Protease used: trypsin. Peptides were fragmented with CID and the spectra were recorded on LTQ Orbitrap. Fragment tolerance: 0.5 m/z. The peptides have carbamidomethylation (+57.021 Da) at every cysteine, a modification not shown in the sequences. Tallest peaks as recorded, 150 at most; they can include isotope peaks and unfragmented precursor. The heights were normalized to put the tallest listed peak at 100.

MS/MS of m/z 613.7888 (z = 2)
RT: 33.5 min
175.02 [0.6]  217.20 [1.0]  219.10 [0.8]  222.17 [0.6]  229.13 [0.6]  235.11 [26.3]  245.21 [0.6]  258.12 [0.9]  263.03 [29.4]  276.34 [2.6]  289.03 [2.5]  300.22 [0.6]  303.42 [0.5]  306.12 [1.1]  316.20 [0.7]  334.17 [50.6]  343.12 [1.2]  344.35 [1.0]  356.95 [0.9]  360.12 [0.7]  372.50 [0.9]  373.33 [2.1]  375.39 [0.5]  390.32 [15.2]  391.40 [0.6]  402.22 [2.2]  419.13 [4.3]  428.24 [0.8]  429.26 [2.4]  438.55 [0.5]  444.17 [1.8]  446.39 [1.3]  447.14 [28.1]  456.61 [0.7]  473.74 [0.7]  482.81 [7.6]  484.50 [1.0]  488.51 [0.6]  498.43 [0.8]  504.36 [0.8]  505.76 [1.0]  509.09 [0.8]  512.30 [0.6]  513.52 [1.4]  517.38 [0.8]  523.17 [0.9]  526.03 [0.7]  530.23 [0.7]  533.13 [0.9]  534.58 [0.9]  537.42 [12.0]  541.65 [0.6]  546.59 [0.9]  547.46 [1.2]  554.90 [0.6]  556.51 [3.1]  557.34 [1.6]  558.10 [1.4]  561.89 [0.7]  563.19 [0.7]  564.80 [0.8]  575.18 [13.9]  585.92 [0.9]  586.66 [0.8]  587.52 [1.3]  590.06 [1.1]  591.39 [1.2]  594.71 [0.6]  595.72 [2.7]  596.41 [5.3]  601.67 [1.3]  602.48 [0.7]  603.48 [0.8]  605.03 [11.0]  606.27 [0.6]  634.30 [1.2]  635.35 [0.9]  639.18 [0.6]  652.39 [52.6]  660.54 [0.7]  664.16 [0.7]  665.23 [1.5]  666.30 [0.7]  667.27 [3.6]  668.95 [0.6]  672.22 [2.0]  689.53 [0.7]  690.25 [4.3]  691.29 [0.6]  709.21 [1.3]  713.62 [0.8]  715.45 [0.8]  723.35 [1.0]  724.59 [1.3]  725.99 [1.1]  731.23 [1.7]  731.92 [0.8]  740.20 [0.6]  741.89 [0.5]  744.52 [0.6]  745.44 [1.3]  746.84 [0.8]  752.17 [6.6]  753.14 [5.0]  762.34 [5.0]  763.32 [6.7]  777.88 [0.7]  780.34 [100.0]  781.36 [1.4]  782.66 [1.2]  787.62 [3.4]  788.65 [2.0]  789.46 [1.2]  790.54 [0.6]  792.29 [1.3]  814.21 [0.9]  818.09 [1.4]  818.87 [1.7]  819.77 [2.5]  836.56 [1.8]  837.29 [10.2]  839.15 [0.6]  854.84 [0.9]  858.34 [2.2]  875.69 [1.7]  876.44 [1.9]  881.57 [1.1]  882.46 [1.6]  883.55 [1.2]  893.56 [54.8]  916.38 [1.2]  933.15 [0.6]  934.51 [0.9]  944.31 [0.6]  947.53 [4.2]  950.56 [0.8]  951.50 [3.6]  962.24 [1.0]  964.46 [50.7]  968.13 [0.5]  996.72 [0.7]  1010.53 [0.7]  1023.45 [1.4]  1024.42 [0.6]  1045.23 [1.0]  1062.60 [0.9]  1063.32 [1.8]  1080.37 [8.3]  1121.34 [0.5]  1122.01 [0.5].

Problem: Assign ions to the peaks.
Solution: 235.11 is a2, 263.03 is b2, 276.34 is y2, 334.17 is b3, 390.32 is y3, 391.40 is y3 iso1, 419.13 is a4, 429.26 is b4-H2O, 447.14 is b4, 482.81 is y8 2+, 537.42 is y4, 556.51 is y9 2+, 575.18 is b5, 605.03 is precursor-H2O 2+, 652.39 is y5, 690.25 is b6, 691.29 is b6 iso1, 762.34 is y6-H2O, 763.32 is y6-NH3, 780.34 is y6, 781.36 is y6 iso1, 837.29 is b7, 893.56 is y7, 947.53 is y8-NH3, 951.50 is b8, 964.46 is y8, 1080.37 is b9

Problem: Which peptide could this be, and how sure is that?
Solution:
1) DFALQDFNEK: firm, 99%

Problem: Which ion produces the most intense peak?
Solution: m/z 780.34 corresponds to y6, i.e. the last 6 residues (QDFNEK), charge 1+.

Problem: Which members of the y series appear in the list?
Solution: y2, y3, y4, y5, y6, y7, y8 and y9.

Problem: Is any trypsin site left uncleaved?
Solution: There are none.

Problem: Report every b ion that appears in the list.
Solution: b2, b3, b4, b5, b6, b7, b8 and b9.